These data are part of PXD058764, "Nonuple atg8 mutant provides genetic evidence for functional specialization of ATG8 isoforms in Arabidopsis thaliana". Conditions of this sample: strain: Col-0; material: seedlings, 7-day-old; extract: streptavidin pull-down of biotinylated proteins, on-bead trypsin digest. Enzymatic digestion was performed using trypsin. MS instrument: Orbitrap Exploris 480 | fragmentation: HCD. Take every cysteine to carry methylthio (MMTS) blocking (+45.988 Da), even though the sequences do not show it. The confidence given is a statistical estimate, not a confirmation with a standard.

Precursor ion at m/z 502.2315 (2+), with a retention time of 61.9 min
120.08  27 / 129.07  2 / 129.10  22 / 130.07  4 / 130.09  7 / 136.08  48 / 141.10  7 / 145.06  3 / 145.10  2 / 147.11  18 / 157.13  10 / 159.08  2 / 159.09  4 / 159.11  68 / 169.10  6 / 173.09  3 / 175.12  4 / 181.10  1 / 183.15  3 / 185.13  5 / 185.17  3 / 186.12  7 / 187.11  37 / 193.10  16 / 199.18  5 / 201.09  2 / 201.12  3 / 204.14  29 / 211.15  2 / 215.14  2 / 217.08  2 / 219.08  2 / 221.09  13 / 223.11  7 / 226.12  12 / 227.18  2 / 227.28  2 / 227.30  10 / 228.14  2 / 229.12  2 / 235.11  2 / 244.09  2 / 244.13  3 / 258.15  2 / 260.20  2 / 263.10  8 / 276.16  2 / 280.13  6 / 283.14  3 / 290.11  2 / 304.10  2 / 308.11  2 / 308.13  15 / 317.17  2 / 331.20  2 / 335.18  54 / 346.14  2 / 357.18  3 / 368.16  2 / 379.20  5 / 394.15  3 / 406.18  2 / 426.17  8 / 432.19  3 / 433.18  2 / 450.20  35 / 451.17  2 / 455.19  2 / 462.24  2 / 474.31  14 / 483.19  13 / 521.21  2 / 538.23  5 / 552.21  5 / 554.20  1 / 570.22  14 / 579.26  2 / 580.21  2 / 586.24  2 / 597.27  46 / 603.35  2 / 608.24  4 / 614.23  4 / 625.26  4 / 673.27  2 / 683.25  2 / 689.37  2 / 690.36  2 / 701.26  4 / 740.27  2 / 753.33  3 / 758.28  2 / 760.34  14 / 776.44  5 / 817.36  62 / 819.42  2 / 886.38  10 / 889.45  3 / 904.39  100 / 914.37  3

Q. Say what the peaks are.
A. 147.11 (y1+); 204.14 (y2+); 335.18 (y3+); 450.20 (y4+); 597.27 (y5+); 760.34 (y6+); 817.36 (y7+); 904.39 (y8+); 187.11 (b2+); 244.13 (b3+); 129.10 (y1-H2O+); 130.09 (y1-NH3+); 186.12 (y2-H2O+); 317.17 (y3-H2O+); 432.19 (y4-H2O+); 433.18 (y4-NH3+); 579.26 (y5-H2O+); 886.38 (y8-H2O+); 169.10 (b2-H2O+); 226.12 (b3-H2O+); 159.11 (a2+); 145.06 (int SG); 193.10 (int GY-CO); 221.09 (int GY); 235.11 (int FD-CO); 263.10 (int FD); 290.11 (int SGY-H2O); 304.10 (int DMG); 308.13 (int SGY); 368.16 (int GYF); 394.15 (int FDM); 426.17 (int YFD); 451.17 (int FDMG); 455.19 (int SGYF); 483.19 (int GYFD); 120.08 (imm F); 136.08 (imm Y)

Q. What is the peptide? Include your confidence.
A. VSGYFDMGK, confident, 99%

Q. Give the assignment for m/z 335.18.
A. That's y3+ at m/z 335.18, in other words the last 3 residues (MGK), charge 1+.

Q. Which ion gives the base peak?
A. The signal at m/z 904.39 is annotated y8+: the last 8 residues (SGYFDMGK), charge 1+.

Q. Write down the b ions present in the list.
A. b2 and b3.

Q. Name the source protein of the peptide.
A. Regulator of chromosome condensation (RCC1) family protein (C24_LOCUS21845, A0A5S9Y3Q2), residues 493 to 501; the same sequence is also encoded elsewhere (other genes: 5).